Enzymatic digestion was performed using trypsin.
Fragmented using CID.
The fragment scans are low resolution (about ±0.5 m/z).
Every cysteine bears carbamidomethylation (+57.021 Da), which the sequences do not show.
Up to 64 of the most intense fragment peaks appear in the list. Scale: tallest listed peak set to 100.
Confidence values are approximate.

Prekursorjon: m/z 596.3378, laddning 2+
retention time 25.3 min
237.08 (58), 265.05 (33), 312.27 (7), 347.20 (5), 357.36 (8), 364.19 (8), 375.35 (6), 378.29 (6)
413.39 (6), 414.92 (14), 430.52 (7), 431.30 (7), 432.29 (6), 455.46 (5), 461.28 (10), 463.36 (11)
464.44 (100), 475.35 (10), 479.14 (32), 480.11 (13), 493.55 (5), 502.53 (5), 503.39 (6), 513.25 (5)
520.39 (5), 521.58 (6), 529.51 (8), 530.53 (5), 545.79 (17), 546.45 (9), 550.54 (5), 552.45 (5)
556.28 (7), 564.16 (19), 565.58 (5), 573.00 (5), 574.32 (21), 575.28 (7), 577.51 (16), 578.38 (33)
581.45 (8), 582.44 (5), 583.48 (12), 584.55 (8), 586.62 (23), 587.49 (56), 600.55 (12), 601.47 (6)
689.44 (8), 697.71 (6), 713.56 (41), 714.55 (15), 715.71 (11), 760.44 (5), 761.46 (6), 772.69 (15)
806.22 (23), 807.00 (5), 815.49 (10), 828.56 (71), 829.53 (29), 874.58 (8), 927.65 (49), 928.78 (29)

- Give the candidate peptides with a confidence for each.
  * TYVDIPKTVR (confidence 99%)

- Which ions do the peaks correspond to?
  237.08: a2; 265.05: b2; 357.36: y6++ or y3-H2O; 364.19: b3; 375.35: y3; 414.92: y7++; 461.28: b4-H2O; 464.44: y8++; 479.14: b4; 480.11: b4 13C; 503.39: y4; 545.79: y9++; 574.32: b5-H2O; 575.28: b5-H2O 13C; 583.48: y5-NH3; 587.49: precursor-H2O++; 600.55: y5; 601.47: y5 13C; 689.44: b6; 713.56: y6; 714.55: y6 13C; 828.56: y7; 829.53: y7 13C; 927.65: y8; 928.78: y8 13C

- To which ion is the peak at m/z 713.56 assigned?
  m/z 713.56 is assigned as y6, that is, the last 6 residues (IPKTVR), charge 1+.

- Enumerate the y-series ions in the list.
  y3, y4, y5, y6, y7, y8 and y9.

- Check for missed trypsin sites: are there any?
  Yes, 1; the enzyme did not cut after K7.